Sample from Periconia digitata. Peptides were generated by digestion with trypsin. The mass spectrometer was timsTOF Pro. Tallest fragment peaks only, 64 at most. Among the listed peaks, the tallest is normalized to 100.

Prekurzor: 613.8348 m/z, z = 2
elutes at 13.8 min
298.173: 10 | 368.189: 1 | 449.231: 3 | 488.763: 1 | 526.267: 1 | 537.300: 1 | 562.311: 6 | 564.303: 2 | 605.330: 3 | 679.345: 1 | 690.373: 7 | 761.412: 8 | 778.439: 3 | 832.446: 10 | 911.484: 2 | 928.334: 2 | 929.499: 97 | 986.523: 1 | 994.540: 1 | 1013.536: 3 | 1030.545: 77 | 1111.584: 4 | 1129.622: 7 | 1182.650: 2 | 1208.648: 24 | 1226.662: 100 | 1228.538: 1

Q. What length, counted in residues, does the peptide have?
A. Number of residues: 13.

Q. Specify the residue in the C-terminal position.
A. Lysine (K)

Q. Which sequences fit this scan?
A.
1) PVTPAAQIGSASK - 99%

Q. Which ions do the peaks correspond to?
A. 298.17 -> b3+, 368.19 -> int. PAAQ, 449.23 -> y5+, 537.30 -> b6+, 562.31 -> y6+, 605.33 -> p-NH3++, 690.37 -> y7+, 761.41 -> y8+, 778.44 -> b8+, 832.45 -> y9+, 911.48 -> y10-H2O+, 929.50 -> y10+, 1030.55 -> y11+, 1129.62 -> y12+, 1226.66 -> p+

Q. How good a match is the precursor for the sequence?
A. The error is -9.5 ppm relative to the theoretical m/z of 613.8406.

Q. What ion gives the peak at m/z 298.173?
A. m/z 298.173 is labelled b3+, which refers to the first 3 residues (PVT), charge 1+.

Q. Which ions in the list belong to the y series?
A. y5, y6, y7, y8, y9, y10, y11 and y12.

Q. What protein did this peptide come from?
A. Actin binding protein (PDIGIT_LOCUS5228, A0A9W4XHU7), residues 392 to 404.